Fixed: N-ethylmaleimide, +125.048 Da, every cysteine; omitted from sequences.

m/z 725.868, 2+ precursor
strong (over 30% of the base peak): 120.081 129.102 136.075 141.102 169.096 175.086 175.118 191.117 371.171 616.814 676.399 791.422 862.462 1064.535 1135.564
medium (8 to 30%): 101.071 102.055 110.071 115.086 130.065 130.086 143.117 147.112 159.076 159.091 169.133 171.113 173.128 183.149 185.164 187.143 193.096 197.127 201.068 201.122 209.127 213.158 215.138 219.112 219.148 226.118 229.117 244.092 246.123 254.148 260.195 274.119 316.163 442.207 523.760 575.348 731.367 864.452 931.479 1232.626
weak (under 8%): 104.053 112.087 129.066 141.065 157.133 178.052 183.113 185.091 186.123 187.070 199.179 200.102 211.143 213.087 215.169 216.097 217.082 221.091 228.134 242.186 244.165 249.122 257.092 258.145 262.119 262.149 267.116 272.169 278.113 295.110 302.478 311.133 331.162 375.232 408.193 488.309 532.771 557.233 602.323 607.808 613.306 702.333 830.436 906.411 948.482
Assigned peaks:
imm F: 120.081
y8: 862.462
y7: 791.422
y9: 1064.535
y10: 1135.564
y11++: 616.814
a2: 191.117
int. PAW(ox): 371.171
y6: 676.399
y1: 175.118
y11: 1232.626
y9-H2O++: 523.760
imm W: 159.091
b2: 219.112
y5: 575.348
b3: 316.163
int. PAW(ox)A: 442.207
y9++: 532.771
y4: 488.309
int. PAW(ox)AD: 557.233
y3: 375.232
y2: 262.149
imm R-NH3: 112.087
y11-H2O++: 607.808
Potential peptides: {"AFPAW(ox)ADTSILSR": "90%"}
Intensity explained: 42%
Backbone bonds with an ion: 11 of 12
Source protein: Methylmalonate-semialdehyde/malonate-semialdehyde dehydrogenase [acylating], mitochondrial (Aldh6a1, Q02253)
Stretches of unproven order: A1-F2

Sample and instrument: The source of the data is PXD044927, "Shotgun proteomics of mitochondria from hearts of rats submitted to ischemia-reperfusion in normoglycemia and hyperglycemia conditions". The sample material stems from Rattus norvegicus. Conditions of this sample: material: cardiac mitochondria; treatment: ex vivo ischemia-reperfusion; medium: hyperglycemic Krebs-Henseleit buffer. Proteolysis was carried out with trypsin. Instrument | Q Exactive HF.